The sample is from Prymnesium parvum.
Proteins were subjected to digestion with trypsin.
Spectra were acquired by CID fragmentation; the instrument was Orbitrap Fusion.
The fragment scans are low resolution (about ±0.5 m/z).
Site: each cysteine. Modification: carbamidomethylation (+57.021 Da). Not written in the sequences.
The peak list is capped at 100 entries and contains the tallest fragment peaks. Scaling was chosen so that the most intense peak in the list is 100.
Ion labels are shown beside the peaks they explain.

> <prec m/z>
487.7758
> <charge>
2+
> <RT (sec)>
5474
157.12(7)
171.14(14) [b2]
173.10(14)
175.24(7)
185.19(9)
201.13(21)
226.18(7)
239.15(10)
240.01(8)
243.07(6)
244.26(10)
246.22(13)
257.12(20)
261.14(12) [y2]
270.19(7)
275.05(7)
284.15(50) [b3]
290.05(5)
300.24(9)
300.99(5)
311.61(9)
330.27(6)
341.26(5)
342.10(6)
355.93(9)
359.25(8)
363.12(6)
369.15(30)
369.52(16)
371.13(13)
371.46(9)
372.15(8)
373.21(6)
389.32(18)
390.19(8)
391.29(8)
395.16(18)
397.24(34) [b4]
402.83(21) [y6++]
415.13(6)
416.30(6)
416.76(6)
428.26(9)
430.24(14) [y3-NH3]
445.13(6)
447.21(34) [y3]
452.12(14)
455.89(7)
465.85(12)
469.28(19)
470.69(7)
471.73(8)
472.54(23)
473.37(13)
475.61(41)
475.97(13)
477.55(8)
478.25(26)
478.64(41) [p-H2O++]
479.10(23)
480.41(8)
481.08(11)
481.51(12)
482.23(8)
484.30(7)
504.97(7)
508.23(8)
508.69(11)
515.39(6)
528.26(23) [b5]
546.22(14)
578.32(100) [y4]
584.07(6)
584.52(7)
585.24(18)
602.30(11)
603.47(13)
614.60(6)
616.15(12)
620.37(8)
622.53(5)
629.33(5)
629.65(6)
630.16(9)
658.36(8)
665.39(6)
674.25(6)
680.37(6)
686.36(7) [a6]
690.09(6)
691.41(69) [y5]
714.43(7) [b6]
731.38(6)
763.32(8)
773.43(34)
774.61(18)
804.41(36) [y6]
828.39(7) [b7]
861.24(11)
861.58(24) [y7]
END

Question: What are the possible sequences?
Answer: LGLIMWNK
ID confidence: very strong, 99%
Close rivals: none close

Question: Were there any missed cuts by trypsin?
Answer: None present.

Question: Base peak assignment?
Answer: mz=578.32; ion=y4; description=the last 4 residues (MWNK), charge 1+

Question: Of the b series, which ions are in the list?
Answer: b2, b3, b4, b5, b6 and b7.

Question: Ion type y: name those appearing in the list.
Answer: y2, y3, y4, y5, y6 and y7.